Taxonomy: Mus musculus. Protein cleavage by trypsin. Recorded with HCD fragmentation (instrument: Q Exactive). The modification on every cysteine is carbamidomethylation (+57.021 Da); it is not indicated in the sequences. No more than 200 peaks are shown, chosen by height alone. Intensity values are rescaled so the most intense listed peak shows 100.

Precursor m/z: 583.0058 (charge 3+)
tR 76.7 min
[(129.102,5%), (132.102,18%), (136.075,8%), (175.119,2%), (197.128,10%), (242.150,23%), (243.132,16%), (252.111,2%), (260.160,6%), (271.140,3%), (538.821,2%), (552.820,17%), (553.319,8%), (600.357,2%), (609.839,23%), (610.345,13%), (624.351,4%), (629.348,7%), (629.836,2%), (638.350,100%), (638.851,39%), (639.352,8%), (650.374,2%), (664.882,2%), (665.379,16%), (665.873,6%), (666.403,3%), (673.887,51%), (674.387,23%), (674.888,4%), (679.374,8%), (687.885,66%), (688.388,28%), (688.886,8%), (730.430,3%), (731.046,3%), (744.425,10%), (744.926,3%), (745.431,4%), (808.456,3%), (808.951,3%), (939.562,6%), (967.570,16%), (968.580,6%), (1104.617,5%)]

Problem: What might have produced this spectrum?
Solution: RPWILTSLHNGVIQL [near certain]

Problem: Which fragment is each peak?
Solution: 638.35 = b_11 2+ | 687.89 = b_12 2+ | 638.85 = b_11 2+ isotope | 688.39 = b_12 2+ isotope | 242.15 = y_2-H2O | 609.84 = b_10 2+ | 132.10 = y_1 | 552.82 = b_9 2+ | 243.13 = y_2-NH3 | 967.57 = b_8 | 610.35 = b_10 2+ isotope | 744.43 = b_13 2+ | 553.32 = b_9 2+ isotope | 639.35 = b_11 2+ 2nd isotope | 688.89 = b_12 2+ 2nd isotope | 679.37 = b_12-NH3 2+ | 629.35 = b_11-H2O 2+ | 968.58 = b_8 isotope | 260.16 = y_2 | 745.43 = b_13 2+ 2nd isotope | 744.93 = b_13 2+ isotope | 666.40 = b_5 | 808.95 = b_14 2+ isotope | 808.46 = b_14 2+ | 271.14 = int NGV | 629.84 = b_11-NH3 2+

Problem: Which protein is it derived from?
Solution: Coatomer subunit alpha (Copa, Q8CIE6), residues 21 to 35.

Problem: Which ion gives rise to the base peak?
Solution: m/z 638.350 is labelled b_11 2+, which refers to the first 11 residues (RPWILTSLHNG), charge 2+.

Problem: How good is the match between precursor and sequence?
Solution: The theoretical value, m/z 583.0053, yields a relative error of +0.9 ppm.

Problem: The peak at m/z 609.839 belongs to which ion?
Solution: m/z: 609.839 | Ion: b_10 2+ | Description: the first 10 residues (RPWILTSLHN), charge 2+